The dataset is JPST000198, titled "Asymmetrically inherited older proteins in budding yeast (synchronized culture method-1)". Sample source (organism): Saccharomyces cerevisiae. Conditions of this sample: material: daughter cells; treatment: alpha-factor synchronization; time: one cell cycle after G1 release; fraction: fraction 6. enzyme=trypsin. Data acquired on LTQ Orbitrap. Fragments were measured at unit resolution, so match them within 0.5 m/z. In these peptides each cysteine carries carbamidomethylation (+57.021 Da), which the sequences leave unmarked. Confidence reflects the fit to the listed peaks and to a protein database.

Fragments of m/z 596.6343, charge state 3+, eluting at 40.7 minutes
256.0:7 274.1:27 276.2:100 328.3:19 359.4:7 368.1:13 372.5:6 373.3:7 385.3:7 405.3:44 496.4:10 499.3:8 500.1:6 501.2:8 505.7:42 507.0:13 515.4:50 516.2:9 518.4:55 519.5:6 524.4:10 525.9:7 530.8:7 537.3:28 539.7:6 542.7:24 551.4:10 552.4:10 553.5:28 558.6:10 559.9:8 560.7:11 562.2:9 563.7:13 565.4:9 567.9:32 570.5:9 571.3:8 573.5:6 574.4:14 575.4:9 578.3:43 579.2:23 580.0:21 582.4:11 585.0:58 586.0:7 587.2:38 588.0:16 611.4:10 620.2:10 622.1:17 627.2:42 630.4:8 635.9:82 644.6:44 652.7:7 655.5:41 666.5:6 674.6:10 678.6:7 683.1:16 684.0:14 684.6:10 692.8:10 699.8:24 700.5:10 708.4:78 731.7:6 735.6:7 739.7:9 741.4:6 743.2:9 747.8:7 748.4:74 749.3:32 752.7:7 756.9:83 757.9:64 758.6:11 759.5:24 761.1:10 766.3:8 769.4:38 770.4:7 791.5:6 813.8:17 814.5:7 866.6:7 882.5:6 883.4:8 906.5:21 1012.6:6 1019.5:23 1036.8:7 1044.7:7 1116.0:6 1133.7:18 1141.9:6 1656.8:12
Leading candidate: SGEVKEEFLNHIETR
Confidence: 0.99
Mods: none
Formula: C77H122N22O27
Theoretical neutral mass: 1786.8850 Da
Precursor error: -2.2 ppm
Share of listed intensity explained: 45%
Backbone bonds with an ion: 11 of 14
Protein: Protein BUR2 (BUR2, Q05949)
Residues: 350-364
Fragment assignments: 274.1 [b3+], 276.2 [y2+], 328.3 [y5++], 373.3 [b4+], 385.3 [y6++], 405.3 [y3+], 505.7 [y12+++], 515.4 [y8++], 518.4 [y4+], 519.5 [y4+ 13C], 558.6 [b10-H2O++], 630.4 [b6+], 635.9 [b11++], 644.6 [y10++], 655.5 [y5+], 692.8 [b12++], 708.4 [y11++], 741.4 [b7-H2O+], 756.9 [b13++], 759.5 [b7+], 769.4 [y6+], 770.4 [y6+ 13C], 882.5 [y7+], 906.5 [b8+], 1012.6 [y8-NH3+], 1019.5 [b9+], 1133.7 [b10+]